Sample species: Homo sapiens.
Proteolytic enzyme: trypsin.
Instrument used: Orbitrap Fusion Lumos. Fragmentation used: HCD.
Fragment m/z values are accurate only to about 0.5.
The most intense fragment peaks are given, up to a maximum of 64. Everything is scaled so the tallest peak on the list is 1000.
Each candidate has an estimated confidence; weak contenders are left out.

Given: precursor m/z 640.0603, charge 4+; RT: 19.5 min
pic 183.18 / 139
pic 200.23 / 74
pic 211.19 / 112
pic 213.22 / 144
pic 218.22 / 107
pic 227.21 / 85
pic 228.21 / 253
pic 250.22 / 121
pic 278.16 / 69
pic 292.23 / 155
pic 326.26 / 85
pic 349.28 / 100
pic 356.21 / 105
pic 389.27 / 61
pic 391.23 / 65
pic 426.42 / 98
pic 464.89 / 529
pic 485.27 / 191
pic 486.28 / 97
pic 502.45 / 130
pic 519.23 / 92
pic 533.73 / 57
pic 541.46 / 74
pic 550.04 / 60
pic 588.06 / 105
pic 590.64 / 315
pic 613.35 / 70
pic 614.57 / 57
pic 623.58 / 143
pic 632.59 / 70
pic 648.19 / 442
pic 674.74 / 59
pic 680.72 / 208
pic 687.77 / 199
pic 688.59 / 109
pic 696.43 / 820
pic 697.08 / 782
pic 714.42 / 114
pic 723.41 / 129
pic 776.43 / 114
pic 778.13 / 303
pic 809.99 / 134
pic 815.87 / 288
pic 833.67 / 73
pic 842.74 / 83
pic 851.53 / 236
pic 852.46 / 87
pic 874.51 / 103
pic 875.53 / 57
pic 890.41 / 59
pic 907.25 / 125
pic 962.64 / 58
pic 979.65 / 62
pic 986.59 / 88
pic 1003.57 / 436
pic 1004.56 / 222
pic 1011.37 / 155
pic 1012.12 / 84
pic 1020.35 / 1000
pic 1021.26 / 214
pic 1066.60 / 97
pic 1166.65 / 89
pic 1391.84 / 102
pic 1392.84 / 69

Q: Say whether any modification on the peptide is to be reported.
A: Negative.

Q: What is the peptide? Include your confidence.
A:
1. LNYKPEEEYPDLSKHNNHMAK [0.99]

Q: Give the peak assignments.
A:
ion	m/z
y2	218.22
y3	349.28
y6	714.42
y7	851.53
y9	1066.60
y9++	533.73
y10++	590.64
y12	1391.84
y12+++	464.89
y13++	778.13
y14++	842.74
y15++	907.25
y17++	1020.35
y18+++	723.41
b2	228.21
b3	391.23
b7	874.51
b8	1003.57
b9	1166.65
b10++	632.59
b2-NH3	211.19
b8-NH3	986.59
b10-H2O++	623.58
y7++ or y11-H2O+++	426.42
b8++ or b4-NH3	502.45
b4 or y13+++	519.23
y11++ or y16+++	648.19
y17+++ or b11-H2O++	680.72
y12++ or y6-H2O	696.43
y7 iso1	852.46
b7 iso1	875.53
b8 iso1	1004.56
y12 iso1	1392.84